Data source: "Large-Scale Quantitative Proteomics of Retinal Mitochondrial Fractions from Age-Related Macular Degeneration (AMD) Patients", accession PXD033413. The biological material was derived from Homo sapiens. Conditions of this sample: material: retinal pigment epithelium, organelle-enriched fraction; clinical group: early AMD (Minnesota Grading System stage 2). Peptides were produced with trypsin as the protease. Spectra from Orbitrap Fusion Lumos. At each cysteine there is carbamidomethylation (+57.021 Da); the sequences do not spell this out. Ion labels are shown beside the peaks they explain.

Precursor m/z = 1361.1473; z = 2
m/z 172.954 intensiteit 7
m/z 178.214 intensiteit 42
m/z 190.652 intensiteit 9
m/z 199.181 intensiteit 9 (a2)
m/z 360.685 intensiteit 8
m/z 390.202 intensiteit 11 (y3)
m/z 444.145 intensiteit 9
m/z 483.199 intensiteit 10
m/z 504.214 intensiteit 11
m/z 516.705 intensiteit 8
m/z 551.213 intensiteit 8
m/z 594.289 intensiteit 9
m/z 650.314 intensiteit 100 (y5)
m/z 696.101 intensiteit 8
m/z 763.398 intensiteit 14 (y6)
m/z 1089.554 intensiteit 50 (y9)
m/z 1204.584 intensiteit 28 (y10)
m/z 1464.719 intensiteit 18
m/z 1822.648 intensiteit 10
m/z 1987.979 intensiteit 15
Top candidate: IIESYEGNSYTFIDPTQLPYNEK - 90%
Precursor mass error: -2.1 ppm
Backbone bonds with an ion: 5 of 22
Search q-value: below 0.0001
Protein match: Macrophage colony-stimulating factor 1 receptor (CSF1R, P07333)
Measured neutral mass: 2720.280 Da
Order taken from the database: I1-I13, P15-Q17, P19-Y20, N21-K23